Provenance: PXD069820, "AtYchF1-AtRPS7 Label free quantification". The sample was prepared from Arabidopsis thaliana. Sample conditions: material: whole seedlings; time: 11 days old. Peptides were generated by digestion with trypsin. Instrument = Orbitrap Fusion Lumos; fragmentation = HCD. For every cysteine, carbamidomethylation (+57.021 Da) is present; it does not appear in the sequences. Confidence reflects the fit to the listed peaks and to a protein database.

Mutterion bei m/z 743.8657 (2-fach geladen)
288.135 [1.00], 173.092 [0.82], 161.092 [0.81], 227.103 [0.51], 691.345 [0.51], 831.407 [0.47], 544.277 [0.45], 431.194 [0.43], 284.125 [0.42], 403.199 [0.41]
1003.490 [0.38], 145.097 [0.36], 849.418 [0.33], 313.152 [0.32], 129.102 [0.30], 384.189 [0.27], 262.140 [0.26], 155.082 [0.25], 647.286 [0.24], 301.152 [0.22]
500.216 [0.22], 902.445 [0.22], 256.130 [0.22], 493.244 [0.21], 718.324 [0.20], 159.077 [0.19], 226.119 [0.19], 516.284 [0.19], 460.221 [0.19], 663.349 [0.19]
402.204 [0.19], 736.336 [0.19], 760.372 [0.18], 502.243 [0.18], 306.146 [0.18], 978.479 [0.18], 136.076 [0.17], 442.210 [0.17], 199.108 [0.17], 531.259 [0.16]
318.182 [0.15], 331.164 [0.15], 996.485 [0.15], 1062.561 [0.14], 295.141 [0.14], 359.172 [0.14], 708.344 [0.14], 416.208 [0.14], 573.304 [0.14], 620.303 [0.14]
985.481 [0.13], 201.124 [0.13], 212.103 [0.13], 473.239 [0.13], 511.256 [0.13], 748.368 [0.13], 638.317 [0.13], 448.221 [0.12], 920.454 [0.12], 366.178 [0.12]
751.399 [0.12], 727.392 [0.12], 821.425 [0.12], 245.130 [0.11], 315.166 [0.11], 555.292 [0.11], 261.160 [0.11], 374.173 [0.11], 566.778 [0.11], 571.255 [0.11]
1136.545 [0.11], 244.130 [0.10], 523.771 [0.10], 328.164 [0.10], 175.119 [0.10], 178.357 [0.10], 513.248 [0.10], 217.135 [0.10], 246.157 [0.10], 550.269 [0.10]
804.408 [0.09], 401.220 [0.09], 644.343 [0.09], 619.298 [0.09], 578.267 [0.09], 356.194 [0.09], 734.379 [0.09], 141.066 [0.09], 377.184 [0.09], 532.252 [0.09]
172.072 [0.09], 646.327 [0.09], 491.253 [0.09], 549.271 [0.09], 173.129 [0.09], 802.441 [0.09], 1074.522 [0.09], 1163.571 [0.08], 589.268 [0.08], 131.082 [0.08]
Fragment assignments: 131.082 = a(2), 141.066 = b(2)-H2O, 159.077 = b(2), 161.092 = y(2), 244.130 = y(3)-H2O, 262.140 = y(3), 284.125 = PEG internal, 288.135 = b(3)-H2O, 306.146 = b(3), 315.166 = y(4)-H2O, 318.182 = GFL internal, 331.164 = GTAT internal, 374.173 = FPE internal, 377.184 = FGTA internal, 403.199 = b(4), 431.194 = FPEG internal, 473.239 = y(6)-H2O, 491.253 = y(6), 544.277 = PEGFL internal, 571.255 = b(6)-H2O, 589.268 = b(6), 620.303 = y(7)-H2O, 638.317 = y(7), 691.345 = PEGFLF internal, 718.324 = b(7)-H2O, 736.336 = b(7), 751.399 = y(8), 821.425 = a(8), 831.407 = b(8)-H2O, 849.418 = b(8), 978.479 = b(9)-H2O, 996.485 = b(9), 1136.545 = b(11)-H2O, 1163.571 = y(12)-H2O
Candidates:
* ASFPEGFLFGTATAA (confidence 99%)
Modifications: none; Calculated mass: 1485.7140 Da; Precursor mass error: +1.9 ppm; Bond coverage: 9 of 14; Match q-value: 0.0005; Specificity: one end was not made by the enzyme; Residues whose order the peaks leave open: A1-S2, E5-G6, G10-A12